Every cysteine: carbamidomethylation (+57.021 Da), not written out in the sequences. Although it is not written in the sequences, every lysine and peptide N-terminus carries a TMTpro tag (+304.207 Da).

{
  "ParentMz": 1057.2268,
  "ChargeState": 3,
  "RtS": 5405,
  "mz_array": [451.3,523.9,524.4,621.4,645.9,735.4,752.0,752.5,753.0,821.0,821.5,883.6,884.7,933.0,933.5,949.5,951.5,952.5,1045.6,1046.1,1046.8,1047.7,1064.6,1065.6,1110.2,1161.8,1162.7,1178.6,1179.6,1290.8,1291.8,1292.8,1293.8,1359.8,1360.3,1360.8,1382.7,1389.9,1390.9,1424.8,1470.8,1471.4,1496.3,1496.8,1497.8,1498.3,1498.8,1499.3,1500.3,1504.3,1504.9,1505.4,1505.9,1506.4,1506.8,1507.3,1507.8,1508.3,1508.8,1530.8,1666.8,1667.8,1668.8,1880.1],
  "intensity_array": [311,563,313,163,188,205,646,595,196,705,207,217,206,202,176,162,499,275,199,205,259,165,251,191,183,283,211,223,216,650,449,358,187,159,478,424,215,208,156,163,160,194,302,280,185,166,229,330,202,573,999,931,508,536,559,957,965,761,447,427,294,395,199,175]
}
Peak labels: y5 1290.8, y7++ 752.0, b6 951.5, b18++ 1360.3, y5 isotope 1291.8, b12 1667.8, y1 451.3, y4 1161.8, b6 isotope 952.5, y3 1046.8, b7 1064.6, y2 883.6, y18++ 1382.7, y4 isotope 1162.7, y6 1389.9, b4 735.4, b12 isotope 1668.8, b7 isotope 1065.6, y5++ 645.9, y13++ 1110.2, b6-H2O 933.5, b14 1880.1, y3 isotope 1047.7, b10 1424.8, b3 621.4, y6 isotope 1390.9
Rank 1: TSQNSELN(deam)NMQDLVEDYKK
Probability correct: 35%
Other contenders: TSQNSELNN(deam)MQDLVEDYKK [30%]; TSQNSELNNMQ(deam)DLVEDYKK [15%]; TSQNSELNNMQDLVEDYKK at M+1 [15%]

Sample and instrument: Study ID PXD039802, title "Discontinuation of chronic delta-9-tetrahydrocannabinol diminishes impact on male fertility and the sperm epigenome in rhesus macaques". organism=Macaca mulatta. Sample conditions: run type: fraction series; material: seminal fluid; mixed conditions: pre-THC, moderate THC, heavy THC and post-discontinuation samples plus pooled reference. Proteolysis was carried out with trypsin. The spectra were recorded on Orbitrap Fusion. Fragments were measured at unit resolution, so match them within 0.5 m/z.